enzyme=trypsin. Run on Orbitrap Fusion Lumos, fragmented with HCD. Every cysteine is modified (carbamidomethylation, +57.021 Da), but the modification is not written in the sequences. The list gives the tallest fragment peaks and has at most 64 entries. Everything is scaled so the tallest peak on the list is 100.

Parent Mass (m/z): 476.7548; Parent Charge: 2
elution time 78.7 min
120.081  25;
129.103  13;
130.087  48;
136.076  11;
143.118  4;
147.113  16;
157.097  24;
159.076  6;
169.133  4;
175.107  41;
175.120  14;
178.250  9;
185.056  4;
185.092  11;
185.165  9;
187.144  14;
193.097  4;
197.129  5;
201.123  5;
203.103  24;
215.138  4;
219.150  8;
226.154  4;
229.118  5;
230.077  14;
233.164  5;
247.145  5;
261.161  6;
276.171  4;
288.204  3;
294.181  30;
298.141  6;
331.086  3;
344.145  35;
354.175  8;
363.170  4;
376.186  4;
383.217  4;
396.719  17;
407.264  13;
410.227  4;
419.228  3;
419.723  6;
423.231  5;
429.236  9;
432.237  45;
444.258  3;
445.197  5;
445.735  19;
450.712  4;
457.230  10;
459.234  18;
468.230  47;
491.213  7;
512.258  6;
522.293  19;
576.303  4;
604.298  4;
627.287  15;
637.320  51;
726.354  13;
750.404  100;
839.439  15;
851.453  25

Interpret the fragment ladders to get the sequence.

The precursor ion at m/z 476.7548 carries charge 2+, so its neutral mass is 951.495 Da.

For the y series, read from the C-terminus and start from water plus a proton (19.018):
y1 147.113: +128.095 = K
y2 294.181: +147.068 = F
y3 407.264: +113.083 = L/I
y4 522.293: +115.029 = D
y5 637.320: +115.027 = D
y6 750.404: +113.084 = L/I
y7 851.453: +101.049 = T
From the last y ion to the whole peptide (MH+): 101.05 = T

It matches TTLDDLFK, which is 951.491 Da by calculation. The masses do not tell L from I, so that choice is not read from the ladders.

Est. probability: 99%
Assigned peaks:
y1	147.113
y2	294.181
y3	407.264
y4	522.293
y5	637.320
y6	750.404
y7	851.453
b2	203.103
y1-H2O	129.103
y1-NH3	130.087
y2-H2O	276.171
b2-H2O	185.092
a2	175.107
internal-TL-CO	187.144
internal-TL-H2O	197.129
internal-LD-CO	201.123
internal-TL	215.138
internal-LD	229.118
internal-LF-CO	233.164
internal-LF	261.161
internal-LDD	344.145
internal-DLF	376.186
internal-LDDL	457.230
internal-DDLF	491.213
F immonium	120.081